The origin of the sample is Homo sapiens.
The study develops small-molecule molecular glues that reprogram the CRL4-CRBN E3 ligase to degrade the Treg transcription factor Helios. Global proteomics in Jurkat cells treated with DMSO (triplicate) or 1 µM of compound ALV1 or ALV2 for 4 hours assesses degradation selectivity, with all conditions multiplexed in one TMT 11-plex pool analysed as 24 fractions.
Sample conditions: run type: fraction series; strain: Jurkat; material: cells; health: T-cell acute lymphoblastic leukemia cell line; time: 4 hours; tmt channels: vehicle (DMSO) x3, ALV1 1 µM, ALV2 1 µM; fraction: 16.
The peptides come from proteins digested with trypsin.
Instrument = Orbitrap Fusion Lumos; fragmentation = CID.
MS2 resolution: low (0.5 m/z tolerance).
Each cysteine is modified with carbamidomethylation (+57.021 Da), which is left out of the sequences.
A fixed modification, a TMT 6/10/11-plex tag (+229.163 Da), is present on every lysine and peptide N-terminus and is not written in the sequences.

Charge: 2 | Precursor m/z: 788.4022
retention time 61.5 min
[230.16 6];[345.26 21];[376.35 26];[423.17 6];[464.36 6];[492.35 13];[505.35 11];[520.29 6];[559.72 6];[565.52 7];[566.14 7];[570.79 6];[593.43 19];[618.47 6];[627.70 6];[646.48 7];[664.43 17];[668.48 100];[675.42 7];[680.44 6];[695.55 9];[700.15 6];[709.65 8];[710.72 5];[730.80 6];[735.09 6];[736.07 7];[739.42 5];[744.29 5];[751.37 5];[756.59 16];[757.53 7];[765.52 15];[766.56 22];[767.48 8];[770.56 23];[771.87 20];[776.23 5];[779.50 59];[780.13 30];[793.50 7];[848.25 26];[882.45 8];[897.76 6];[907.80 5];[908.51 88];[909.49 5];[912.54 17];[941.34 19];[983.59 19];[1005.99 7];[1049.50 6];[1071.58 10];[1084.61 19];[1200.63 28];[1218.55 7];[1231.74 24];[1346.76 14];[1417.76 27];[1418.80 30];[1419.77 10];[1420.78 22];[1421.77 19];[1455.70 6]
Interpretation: DFTAEDYEK, probability 0.99
Modifications: only the fixed ones | Molecular formula: C65[13C]8H108N12[15N]2O24 | Calculated monoisotopic mass: 1574.7870 Da | Precursor error: +1.8 ppm | Explained intensity: 56% | Bond coverage: 8 of 8 | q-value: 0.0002 | Protein: Inositol hexakisphosphate and diphosphoinositol-pentakisphosphate kinase 2 (PPIP5K2, O43314) | Taxon: Homo sapiens | Order not fixed by the main ion series: none
Peak labels:
  668.48 y3
  908.51 b6
  779.50 p-H2O++
  1200.63 b8
  376.35 y1
  1231.74 y8
  766.56 y4-NH3
  345.26 b1
  983.59 y6
  1084.61 y7
  593.43 b3
  664.43 b4
  912.54 y5
  765.52 y4-H2O or a5
  492.35 b2
  505.35 y2
  1071.58 b7
  767.48 y4-NH3 isotope
  793.50 b5
  565.52 a3
  646.48 b4-H2O
  464.36 a2
  909.49 b6 isotope